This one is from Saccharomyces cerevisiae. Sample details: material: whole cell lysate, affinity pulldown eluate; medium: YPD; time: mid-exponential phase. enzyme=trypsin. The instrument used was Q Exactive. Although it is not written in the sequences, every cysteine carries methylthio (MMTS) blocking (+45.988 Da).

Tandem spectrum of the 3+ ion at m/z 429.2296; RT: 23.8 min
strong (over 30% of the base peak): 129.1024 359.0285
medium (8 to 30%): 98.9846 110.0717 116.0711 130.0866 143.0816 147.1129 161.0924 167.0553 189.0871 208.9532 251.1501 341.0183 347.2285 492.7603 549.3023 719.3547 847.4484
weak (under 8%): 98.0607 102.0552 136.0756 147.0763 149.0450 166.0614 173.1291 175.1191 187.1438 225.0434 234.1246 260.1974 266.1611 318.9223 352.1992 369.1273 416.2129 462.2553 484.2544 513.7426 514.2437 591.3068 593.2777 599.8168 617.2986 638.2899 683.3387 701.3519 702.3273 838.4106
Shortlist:
* STIHKQEDSIK [confident, 99%]
Chemical formula: C54H92N16O20; Mass error: -0.3 ppm; Explained intensity: 47%; Bonds covered: 10 of 10; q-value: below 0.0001; Source protein: Intracellular protein transport protein USO1 (USO1, P25386); Location: 832-842; Measured neutral mass: 1284.667 Da
Matched peaks:
102.0552 imm. E
110.0717 imm. H
129.1024 y1-H2O
130.0866 y1-NH3
147.1129 y1
161.0924 a2
189.0871 b2
260.1974 y2
347.2285 y3
352.1992 internal TIH
462.2553 y4
484.2544 y8-NH3²⁺
492.7603 y8²⁺
513.7426 b9²⁺
514.2437 b9²⁺ iso1
549.3023 y9²⁺
591.3068 y5
599.8168 y10²⁺
701.3519 y6-H2O
702.3273 y6-NH3
719.3547 y6
847.4484 y7